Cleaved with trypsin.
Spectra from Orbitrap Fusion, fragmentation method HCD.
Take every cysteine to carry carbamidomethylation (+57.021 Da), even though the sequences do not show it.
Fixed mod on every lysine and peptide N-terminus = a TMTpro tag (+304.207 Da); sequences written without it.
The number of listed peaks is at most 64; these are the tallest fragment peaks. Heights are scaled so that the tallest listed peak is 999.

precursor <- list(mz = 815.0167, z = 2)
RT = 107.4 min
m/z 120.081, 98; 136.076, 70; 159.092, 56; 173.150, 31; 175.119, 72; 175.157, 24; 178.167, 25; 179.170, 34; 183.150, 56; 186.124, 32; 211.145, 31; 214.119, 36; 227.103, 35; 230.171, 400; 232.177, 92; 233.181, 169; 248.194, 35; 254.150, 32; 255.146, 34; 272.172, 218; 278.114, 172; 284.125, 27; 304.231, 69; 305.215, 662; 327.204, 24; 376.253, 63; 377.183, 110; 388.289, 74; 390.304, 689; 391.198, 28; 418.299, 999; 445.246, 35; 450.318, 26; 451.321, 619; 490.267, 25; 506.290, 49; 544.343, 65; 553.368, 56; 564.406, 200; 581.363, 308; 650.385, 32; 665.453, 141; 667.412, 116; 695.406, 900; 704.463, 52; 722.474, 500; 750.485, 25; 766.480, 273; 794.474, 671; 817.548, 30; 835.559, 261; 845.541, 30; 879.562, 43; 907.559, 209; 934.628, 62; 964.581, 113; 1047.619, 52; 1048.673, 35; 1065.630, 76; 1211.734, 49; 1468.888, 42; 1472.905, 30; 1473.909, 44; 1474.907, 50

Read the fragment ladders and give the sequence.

Precursor m/z 815.0167, charge 2+, neutral mass 1628.019 Da.

The y ions, taken from the C-terminus, build up from water plus a proton (19.018):
y1 451.321: +432.303 = K(+304.21)
y2 564.406: +113.085 = L/I
y3 665.453: +101.047 = T
y4 722.474: +57.021 = G
y5 835.559: +113.085 = L/I
y6 934.628: +99.069 = V
y7 1048.673: +114.045 = N
y8 1211.734: +163.061 = Y
What remains between the final y ion and the whole peptide (MH+)? 417.29 = L/I with the terminal +304.21

Take a proton (1.007) as the start and read the b series from the N-terminus:
b1 418.299: +417.292 = L/I with the terminal +304.21
b2 581.363: +163.064 = Y
b3 695.406: +114.043 = N
b4 794.474: +99.068 = V
b5 907.559: +113.085 = L/I
b6 964.581: +57.022 = G
b7 1065.630: +101.049 = T
From the last b ion to the whole peptide (MH+, less water): 545.39 = a mass that would fit K(+304.21) + L/I

Record: peptide IYNVIGTLK, matched; mass 1628.016 Da, calculated. These steps cannot tell L from I.

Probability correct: 99%
Peak assignments:
immonium Y	136.076
int(NV-CO)	186.124
int(NV)	214.119
int(YN)	278.114
tag ion	305.215
int(NVI)	327.204
int(YNV)	377.183
a1	390.304
b1	418.299
y1	451.321
int(YNVI)	490.267
a2	553.368
y2	564.406
b2	581.363
y3	665.453
a3	667.412
b3	695.406
y4-H2O	704.463
y4	722.474
a4	766.480
b4	794.474
y5-H2O	817.548
y5	835.559
a5	879.562
b5	907.559
y6	934.628
b6	964.581
b7-H2O	1047.619
y7	1048.673
b7	1065.630
y8	1211.734